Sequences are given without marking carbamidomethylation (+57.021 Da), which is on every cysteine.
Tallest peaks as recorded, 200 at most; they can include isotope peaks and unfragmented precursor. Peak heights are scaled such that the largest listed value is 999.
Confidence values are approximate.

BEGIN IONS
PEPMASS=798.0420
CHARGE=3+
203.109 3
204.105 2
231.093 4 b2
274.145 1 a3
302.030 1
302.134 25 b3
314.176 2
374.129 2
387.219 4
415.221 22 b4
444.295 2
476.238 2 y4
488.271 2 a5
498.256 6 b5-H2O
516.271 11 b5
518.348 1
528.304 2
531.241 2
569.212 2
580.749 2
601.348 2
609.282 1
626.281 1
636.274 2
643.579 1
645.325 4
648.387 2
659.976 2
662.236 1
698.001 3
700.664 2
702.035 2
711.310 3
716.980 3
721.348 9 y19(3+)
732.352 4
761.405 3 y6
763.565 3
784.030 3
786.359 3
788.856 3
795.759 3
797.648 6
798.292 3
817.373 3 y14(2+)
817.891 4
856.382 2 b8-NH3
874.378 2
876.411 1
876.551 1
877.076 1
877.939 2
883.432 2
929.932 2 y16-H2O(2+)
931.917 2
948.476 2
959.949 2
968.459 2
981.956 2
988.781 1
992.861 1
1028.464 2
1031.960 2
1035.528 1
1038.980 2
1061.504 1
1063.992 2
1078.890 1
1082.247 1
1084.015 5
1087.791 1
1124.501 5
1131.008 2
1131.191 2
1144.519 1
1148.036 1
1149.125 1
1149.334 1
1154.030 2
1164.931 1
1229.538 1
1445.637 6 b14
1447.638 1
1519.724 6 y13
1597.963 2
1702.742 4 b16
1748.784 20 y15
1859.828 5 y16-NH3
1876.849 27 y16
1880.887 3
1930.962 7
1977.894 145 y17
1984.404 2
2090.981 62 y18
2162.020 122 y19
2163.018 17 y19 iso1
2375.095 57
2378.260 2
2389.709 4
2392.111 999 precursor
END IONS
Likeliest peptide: TEAITQDNGGSHFSWAK[hydroxyisobutyryl]EAEK
Estimated confidence: 35%
Lower-ranked matches: n/a
Observed mass: 2391.104 Da

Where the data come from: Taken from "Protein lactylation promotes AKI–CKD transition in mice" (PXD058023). Species sampled: Mus musculus. The sample: material: kidney. Cleaved with trypsin. Which instrument? timsTOF Pro. Peaks come from MaxQuant's processed lists, in which most multiply charged fragments are given as 1+.